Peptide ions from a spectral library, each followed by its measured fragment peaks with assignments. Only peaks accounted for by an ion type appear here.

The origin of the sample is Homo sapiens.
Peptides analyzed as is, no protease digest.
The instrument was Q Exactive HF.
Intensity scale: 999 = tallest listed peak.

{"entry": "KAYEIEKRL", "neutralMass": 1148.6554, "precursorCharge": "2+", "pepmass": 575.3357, "msms": {"84.0815": [999, "imm K-NH3"],"950.5264": [513, "y7"],"1021.5674": [364, "y8"],"787.4685": [132, "y6"],"86.0972": [129, "imm L/I"],"416.2993": [117, "y3"],"200.1396": [90, "b2"],"658.4244": [82, "y5"],"545.3445": [81, "y4"],"136.0761": [54, "imm Y"],"101.1079": [49, "a1"],"183.1130": [45, "b2-NH3"]}}
Confidence in the match: 0.99